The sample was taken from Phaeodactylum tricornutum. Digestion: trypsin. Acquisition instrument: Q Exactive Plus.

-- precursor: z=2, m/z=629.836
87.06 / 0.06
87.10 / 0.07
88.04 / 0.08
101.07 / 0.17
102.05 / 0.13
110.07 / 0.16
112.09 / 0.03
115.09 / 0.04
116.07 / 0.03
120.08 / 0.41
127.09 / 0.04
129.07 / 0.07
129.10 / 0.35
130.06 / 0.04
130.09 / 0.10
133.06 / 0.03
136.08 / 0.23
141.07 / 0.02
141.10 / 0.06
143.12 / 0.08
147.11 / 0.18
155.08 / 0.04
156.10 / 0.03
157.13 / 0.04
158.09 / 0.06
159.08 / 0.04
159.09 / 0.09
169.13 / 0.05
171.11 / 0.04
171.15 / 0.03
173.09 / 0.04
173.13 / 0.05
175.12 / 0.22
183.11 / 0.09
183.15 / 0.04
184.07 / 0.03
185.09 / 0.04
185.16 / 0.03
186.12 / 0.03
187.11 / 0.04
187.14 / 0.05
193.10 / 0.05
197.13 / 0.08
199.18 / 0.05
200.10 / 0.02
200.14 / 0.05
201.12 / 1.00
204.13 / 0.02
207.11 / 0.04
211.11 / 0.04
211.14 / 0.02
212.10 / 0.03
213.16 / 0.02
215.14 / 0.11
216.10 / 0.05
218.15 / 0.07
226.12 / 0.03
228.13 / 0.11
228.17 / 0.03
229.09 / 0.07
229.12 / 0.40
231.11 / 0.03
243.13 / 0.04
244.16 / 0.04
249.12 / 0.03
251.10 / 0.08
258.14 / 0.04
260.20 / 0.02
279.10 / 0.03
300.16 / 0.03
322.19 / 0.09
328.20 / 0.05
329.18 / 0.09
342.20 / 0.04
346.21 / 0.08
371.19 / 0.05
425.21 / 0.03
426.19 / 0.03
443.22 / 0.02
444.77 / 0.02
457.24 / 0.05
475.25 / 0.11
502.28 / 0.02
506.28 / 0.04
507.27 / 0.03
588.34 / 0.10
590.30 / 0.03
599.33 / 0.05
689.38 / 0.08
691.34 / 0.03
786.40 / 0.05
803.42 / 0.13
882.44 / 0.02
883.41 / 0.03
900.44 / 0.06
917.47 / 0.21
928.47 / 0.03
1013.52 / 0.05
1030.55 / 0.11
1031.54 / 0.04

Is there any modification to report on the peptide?
Nope.

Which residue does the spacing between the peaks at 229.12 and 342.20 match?
Gap 113.08: leucine or isoleucine (L/I), residue mass 113.08.

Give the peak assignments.
immonium N = 87.06 | a1 = 88.04 | immonium Q = 101.07 | immonium E = 102.05 | y1-H2O = 129.10 | y1-NH3 = 130.09 | y1 = 147.11 | y2-H2O = 200.14 | a2 = 201.12 | b2-H2O = 211.11 | y2 = 218.15 | b2 = 229.12 | y3-H2O = 328.20 | y3-NH3 = 329.18 | b3 = 342.20 | y3 = 346.21 | LEQ internal = 371.19 | LNNT internal = 443.22 | y4-H2O = 457.24 | y4 = 475.25 | y9-NH3 2+ = 507.27 | y5 = 588.34 | y6 = 689.38 | y7-NH3 = 786.40 | y7 = 803.42 | y8-NH3 = 900.44 | y8 = 917.47 | y9-NH3 = 1013.52 | y9 = 1030.55

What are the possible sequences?
DILNNTLEQAK
ID confidence: 99%

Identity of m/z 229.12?
m/z 229.12 is b2: the first 2 residues (DI), charge 1+.